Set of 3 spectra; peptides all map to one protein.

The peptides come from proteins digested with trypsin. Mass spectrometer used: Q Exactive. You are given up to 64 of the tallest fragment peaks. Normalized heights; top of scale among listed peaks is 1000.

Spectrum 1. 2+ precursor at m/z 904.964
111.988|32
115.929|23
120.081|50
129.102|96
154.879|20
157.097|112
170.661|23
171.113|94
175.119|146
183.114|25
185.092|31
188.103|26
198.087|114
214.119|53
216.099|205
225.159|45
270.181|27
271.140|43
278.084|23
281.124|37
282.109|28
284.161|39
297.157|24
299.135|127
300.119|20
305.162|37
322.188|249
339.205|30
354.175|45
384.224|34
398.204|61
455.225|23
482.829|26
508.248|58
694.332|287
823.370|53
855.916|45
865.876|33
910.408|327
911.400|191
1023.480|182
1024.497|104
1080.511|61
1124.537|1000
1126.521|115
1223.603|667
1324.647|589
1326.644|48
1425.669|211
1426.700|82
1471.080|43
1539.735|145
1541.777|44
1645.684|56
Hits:
* IGVNTTVTLSEWGEFR | confident, 99%
Fragment ions: 120.081 is imm. F | 129.102 is GV-CO internal | 157.097 is GV internal | 171.113 is b2 | 175.119 is y1 | 188.103 is NT-CO internal | 198.087 is NT-H2O internal | 214.119 is VN internal | 216.099 is NT internal | 270.181 is b3 | 271.140 is GVN internal | 305.162 is y2-NH3 | 322.188 is y2 | 384.224 is b4 | 508.248 is y4 | 694.332 is y5 | 823.370 is y6 | 910.408 is y7 | 1023.480 is y8 | 1124.537 is y9 | 1223.603 is y10 | 1324.647 is y11 | 1539.735 is y13

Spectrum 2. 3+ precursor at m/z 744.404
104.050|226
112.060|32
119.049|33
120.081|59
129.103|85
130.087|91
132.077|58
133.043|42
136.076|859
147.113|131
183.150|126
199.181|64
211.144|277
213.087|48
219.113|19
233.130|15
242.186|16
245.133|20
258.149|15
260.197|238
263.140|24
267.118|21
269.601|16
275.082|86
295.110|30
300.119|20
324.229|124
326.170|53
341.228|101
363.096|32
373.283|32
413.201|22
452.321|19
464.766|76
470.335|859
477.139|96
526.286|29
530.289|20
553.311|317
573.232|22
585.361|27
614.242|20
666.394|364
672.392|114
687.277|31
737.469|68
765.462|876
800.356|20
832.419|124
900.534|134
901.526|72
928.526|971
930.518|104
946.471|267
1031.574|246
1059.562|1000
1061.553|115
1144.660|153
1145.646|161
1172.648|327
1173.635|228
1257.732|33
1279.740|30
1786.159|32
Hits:
* AIRPDIVYMLINC(+57.02)SDPLLK | confident, 99%
Fragment ions: 104.050 is imm. M | 129.103 is y1-H2O | 130.087 is y1-NH3 | 133.043 is imm. C(cam) | 136.076 is imm. Y | 147.113 is y1 | 183.150 is PL-CO internal | 211.144 is PL internal | 213.087 is PD internal | 242.186 is y2-H2O | 245.133 is ML internal | 260.197 is y2 | 263.140 is VY internal | 267.118 is YM-CO internal | 275.082 is NC(+57.02) internal | 295.110 is YM internal | 300.119 is SDP internal | 324.229 is PLL internal | 326.170 is PDI internal | 341.228 is b3 | 363.096 is C(+57.02)SD internal | 373.283 is y3 | 413.201 is SDPL internal | 452.321 is y4-H2O | 464.766 is b8^2+ | 470.335 is y4 | 477.139 is NC(+57.02)SD internal | 530.289 is b9^2+ | 553.311 is b5 | 585.361 is y5 | 666.394 is b6 | 672.392 is y6 | 737.469 is a7 | 765.462 is b7 | 832.419 is y7 | 900.534 is a8 | 928.526 is b8 | 946.471 is y8 | 1031.574 is a9 | 1059.562 is b9 | 1144.660 is a10 | 1172.648 is b10

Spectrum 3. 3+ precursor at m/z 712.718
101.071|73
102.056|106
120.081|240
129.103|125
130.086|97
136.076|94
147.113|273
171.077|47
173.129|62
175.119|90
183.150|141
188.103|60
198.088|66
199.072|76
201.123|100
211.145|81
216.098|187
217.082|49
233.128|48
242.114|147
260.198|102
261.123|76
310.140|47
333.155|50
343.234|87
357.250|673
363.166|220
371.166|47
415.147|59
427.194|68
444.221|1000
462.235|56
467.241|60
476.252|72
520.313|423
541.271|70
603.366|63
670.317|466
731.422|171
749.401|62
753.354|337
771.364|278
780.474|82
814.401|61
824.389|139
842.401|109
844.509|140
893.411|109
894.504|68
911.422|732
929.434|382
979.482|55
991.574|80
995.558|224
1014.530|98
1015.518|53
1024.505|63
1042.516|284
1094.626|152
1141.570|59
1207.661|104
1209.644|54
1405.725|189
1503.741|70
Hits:
* RTADPETASLVTNFIYPLK | confident, 99%
Fragment ions: 102.056 is imm. E | 120.081 is imm. F | 129.103 is y1-H2O | 130.086 is y1-NH3 | 136.076 is imm. Y | 147.113 is y1 | 173.129 is SL-CO internal | 183.150 is PL-CO internal | 188.103 is TN-CO internal | 198.088 is TN-H2O internal | 201.123 is SL internal | 211.145 is PL internal | 216.098 is TN internal | 233.128 is YP-CO internal | 260.198 is y2 | 261.123 is YP internal | 357.250 is y3 | 363.166 is TNF internal | 427.194 is b4-NH3 | 444.221 is b4 | 462.235 is VTNF internal | 476.252 is TNFI internal | 520.313 is y4 | 541.271 is b5 | 670.317 is b6 | 753.354 is b7-H2O | 771.364 is b7 | 780.474 is y6 | 814.401 is a8 | 824.389 is b8-H2O | 842.401 is b8 | 894.504 is y7 | 911.422 is b9-H2O | 929.434 is b9 | 995.558 is y8 | 1024.505 is b10-H2O | 1042.516 is b10 | 1094.626 is y9 | 1503.741 is b14

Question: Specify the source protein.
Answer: Oligopeptide ABC transporter substrate-bindingprotein (TPE_2092, S6A4N0, Treponema pedis).

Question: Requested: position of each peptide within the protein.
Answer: RTADPETASLVTNFIYPLK (119-137), AIRPDIVYMLINCSDPLLK (286-304), IGVNTTVTLSEWGEFR (414-429).

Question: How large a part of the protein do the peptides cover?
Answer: That is 54 of 546 residues, so 10%.